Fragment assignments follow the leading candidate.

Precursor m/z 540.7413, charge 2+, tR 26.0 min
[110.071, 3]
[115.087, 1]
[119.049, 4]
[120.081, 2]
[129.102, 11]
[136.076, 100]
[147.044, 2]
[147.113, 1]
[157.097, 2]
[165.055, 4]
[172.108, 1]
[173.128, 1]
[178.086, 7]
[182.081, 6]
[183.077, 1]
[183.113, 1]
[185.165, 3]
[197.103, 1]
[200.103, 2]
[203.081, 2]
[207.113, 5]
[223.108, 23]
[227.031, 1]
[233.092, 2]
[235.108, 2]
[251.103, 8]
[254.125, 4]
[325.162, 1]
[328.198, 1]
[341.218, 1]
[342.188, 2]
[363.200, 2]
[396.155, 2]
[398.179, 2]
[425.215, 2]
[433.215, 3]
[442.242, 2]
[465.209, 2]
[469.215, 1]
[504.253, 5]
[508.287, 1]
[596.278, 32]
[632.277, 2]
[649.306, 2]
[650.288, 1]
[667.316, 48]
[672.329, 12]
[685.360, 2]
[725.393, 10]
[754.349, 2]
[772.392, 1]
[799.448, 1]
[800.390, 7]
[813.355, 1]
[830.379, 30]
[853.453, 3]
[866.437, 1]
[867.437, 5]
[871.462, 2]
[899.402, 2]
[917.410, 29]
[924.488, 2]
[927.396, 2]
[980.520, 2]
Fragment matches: y1 +Y at 182.08, y6 at 596.28, y7 +A at 667.32, y8 +Y at 830.38, y9 +S at 917.41, b2 +YS at 251.10, b9 at 899.40, y4-NH3 at 465.21, y7-H2O at 649.31, y7-NH3 at 650.29, y8-NH3 at 813.36, b2-H2O at 233.09, b3-H2O at 396.16, b8-NH3++ at 398.18, a2 at 223.11, int. YA-CO at 207.11, int. YA at 235.11, int. AGGR at 342.19, Y immonium at 136.08
Proposed peptides:
- YSYAGGRGSY | 0.99
Modified residues: none; Calculated monoisotopic mass: 1079.4672 Da; Cleavages seen: 5 of 9; Stretches of unproven order: G5-S9

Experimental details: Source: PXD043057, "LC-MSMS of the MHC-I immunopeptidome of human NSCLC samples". The sample analysed here came from Homo sapiens. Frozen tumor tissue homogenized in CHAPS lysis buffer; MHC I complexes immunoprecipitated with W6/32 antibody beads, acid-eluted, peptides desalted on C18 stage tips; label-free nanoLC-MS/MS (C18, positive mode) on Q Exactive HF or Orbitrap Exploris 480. The peptides were analyzed without enzymatic digestion.